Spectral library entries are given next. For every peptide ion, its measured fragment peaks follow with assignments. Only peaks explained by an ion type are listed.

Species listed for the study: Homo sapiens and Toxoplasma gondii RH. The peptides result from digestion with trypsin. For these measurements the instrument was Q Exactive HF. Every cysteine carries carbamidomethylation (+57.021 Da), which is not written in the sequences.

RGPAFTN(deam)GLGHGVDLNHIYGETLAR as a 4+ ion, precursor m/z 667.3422
972.492;0.25 b10
922.502;0.27 y8
915.466;0.09 b9
872.929;0.07 b17++
864.418;0.08 b17-NH3++
847.929;0.03 y15++
809.417;1.00 y7
804.401;0.72 b16++
802.388;0.11 b8
795.392;0.11 b16-H2O++
779.404;0.08 y14++
770.893;0.01 y14-NH3++
747.381;0.15 b15++
745.364;0.17 b7
701.365;0.01 y12++
690.837;0.30 b14++
646.356;0.19 y6
633.325;0.07 b13++
630.331;0.03 b6
589.328;0.02 y5
583.790;0.09 b12++
582.290;0.07 b17+++
574.780;0.02 b12-H2O++
555.279;0.04 b11++
530.288;0.02 y9++
529.291;0.04 b5
460.289;0.03 y4
387.191;0.01 internal TN(deam)GL
382.221;0.01 b4
175.120;0.01 y1
136.076;0.01 imm(Y)
120.081;0.01 imm(F)
110.072;0.04 imm(H)
Estimated confidence: confident

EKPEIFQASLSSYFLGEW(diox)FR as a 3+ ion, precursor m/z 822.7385
1323.610;0.33 y10
1236.571;0.32 y9
1149.545;0.42 y8
1012.513;0.19 b9-H2O
986.478;0.62 y7
839.410;0.58 y6
726.319;1.00 y5
686.350;0.06 internal PEIFQA
669.303;0.04 y4
615.320;0.04 internal PEIFQ
597.328;0.04 b5
579.313;0.04 b5-H2O
540.264;0.05 y3
523.231;0.11 y3-NH3
340.189;0.03 internal PEI
322.189;0.01 y2
318.182;0.02 internal FLG
300.155;0.03 internal LGE
261.159;0.02 internal IF
258.145;0.01 b2
240.134;0.02 b2-H2O
233.164;0.04 internal IF-CO
201.123;0.02 internal SL
175.120;0.03 y1
136.076;0.05 imm(Y)
120.081;0.07 imm(F)
Estimated confidence: probable

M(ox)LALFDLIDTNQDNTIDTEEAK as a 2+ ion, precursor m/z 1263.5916
1020.485;0.60 y9
805.396;0.64 y7
707.346;0.23 b6
692.313;1.00 y6
577.284;0.50 y5
445.248;0.17 b4
381.252;0.08 b4-CH4SO
376.189;0.12 internal LFD
347.193;0.04 y3
332.164;0.59 b3
268.166;0.08 b3-CH4SO
261.127;0.42 b2
233.132;0.08 a2
201.125;0.02 y2-NH3
197.130;0.06 b2-CH4SO
147.114;0.02 y1
129.103;0.02 y1-H2O
120.081;0.03 imm(F)
Estimated confidence: probable